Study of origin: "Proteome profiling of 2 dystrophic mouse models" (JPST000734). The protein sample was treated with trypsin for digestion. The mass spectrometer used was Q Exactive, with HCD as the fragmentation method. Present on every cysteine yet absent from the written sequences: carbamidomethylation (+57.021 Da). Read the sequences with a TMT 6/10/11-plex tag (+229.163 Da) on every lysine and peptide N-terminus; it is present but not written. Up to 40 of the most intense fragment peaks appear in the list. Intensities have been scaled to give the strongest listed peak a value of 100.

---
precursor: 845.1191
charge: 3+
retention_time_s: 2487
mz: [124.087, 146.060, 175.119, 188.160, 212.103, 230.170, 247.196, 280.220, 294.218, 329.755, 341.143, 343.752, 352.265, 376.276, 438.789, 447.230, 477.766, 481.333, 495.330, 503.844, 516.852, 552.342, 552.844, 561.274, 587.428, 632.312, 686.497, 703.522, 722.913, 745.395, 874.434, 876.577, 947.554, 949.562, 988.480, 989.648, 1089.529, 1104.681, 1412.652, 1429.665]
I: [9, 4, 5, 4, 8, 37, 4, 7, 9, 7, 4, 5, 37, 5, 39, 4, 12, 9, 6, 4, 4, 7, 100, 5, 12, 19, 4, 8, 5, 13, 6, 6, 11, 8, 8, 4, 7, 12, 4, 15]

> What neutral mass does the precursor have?
Take the m/z, subtract 1.00728, multiply what remains by 3, and you get 2532.335 Da.

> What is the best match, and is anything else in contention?
#1 KVW(kyn)LDPNETNEIANANSR - 0.90

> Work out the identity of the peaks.
175.119 [y1]; 212.103 [internal-PN]; 230.170 [cleaved tag]; 294.218 [b1^2]; 341.143 [internal-PNE]; 343.752 [b2^2]; 438.789 [b3^2]; 447.230 [y4]; 495.330 [b4^2]; 552.844 [b5^2]; 561.274 [y5]; 587.428 [b1]; 632.312 [y6]; 686.497 [b2]; 722.913 [b8^2]; 745.395 [y7]; 874.434 [y8]; 876.577 [b3]; 988.480 [y9]; 989.648 [b4]; 1089.529 [y10]; 1104.681 [b5]; 1429.665 [y13]

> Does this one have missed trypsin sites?
Uncut after K1; total 1.